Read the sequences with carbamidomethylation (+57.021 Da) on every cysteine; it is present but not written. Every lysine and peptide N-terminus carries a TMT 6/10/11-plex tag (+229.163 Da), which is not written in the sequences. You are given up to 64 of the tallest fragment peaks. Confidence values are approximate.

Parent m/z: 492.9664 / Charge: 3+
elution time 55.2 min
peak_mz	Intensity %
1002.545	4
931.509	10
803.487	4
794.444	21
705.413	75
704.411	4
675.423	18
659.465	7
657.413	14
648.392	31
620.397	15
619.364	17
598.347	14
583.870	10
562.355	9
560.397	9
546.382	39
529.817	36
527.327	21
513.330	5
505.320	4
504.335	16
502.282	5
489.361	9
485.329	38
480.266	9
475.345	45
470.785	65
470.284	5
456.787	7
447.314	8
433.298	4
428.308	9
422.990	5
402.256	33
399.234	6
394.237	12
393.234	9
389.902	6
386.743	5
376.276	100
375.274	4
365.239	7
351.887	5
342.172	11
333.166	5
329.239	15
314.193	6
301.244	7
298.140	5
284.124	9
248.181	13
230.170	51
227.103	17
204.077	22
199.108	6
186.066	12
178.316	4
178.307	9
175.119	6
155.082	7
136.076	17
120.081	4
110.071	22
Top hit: VVGYGPEAVK
Chance of being right: 99%
Theoretical neutral mass: 1475.8754 Da
Share of listed intensity explained: 52%
Cleavages seen: 9 of 9
Precursor neutral mass: 1475.877 Da
Order taken from the database: none
Interpreted peaks:
Imm-Y 136.076
internal GP 155.082
internal PE-CO 199.108
internal PE 227.103
whole tag 230.170
internal GPE 284.124
internal PEA 298.140
a1 301.244
b1 329.239
y1 376.276
y5++ 386.743
b2 428.308
y2 475.345
b3 485.329
y3 546.382
a4 620.397
b4 648.392
y4-H2O 657.413
y4 675.423
b5 705.413
b7 931.509
b8 1002.545

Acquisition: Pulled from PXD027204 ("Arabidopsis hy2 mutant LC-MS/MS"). Material from Arabidopsis thaliana was analysed. Sample details: strain: Col-4; material: seedlings; genotype: wild type; medium: half-strength Murashige and Skoog, 1% sucrose, agar; fraction: 5. Protease: trypsin. The instrument in this experiment was Orbitrap Fusion Lumos; ions were fragmented by HCD.